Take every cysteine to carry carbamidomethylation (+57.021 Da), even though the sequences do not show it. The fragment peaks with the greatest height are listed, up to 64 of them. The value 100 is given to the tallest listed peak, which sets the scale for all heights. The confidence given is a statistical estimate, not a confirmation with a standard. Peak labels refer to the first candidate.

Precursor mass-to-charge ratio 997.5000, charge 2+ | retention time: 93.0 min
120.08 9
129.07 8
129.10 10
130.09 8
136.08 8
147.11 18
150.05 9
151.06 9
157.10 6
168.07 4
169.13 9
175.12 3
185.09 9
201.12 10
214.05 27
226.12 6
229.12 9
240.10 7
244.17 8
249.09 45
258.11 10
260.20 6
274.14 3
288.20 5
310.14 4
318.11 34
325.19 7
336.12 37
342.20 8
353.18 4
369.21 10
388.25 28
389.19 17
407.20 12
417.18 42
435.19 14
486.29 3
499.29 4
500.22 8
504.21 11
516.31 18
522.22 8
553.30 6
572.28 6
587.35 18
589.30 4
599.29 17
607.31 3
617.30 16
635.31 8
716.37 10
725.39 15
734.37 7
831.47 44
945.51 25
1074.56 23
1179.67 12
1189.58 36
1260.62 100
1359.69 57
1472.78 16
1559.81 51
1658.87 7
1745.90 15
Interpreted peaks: 147.11 is y1 +K; 260.20 is y2 +L; 388.25 is y4 +GA; 516.31 is y5 +Q; 587.35 is y6 +A; 831.47 is y8 +PF; 945.51 is y9 +N; 1074.56 is y10 +E; 1189.58 is y11 +D; 1260.62 is y12 +A; 1359.69 is y13 +V; 1472.78 is y14 +L; 1559.81 is y15 +S; 1658.87 is y16 +V; 1745.90 is y17 +S; 249.09 is b2 +TM[+15.9949]; 336.12 is b3 +S; 435.19 is b4 +V; 522.22 is b5 +S; 635.31 is b6 +L; 734.37 is b7 +V; 129.10 is y1-H2O; 130.09 is y1-NH3; 499.29 is y5-NH3; 185.09 is b2-CH4SO; 318.11 is b3-H2O; 417.18 is b4-H2O; 504.21 is b5-H2O; 617.30 is b6-H2O; 716.37 is b7-H2O; 407.20 is a4; 607.31 is a6; 129.07 is internal GA; 201.12 is internal SL; 274.14 is internal SVS; 572.28 is internal PFAQGA; 120.08 is immonium F
Call: TM[+15.9949]SVSLVADENPFAQGALK
Match probability: 0.99
PTMs: oxidation on M2 | Chemical formula: C86H140N22O30S | Calculated monoisotopic mass: 1992.9826 Da | Bond coverage: 15 of 18 | From protein: Gelsolin (GSN, P06396) | Protein positions: 309-327 | Species: Homo sapiens | Neutral mass: 1992.985 Da

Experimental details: Biological source: Homo sapiens. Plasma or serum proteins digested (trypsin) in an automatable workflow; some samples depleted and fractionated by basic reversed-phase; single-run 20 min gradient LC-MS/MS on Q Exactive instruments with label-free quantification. Sample details: extract: depleted plasma, basic reversed-phase peptide fraction; fraction: 8. Peptide fragmentation: HCD.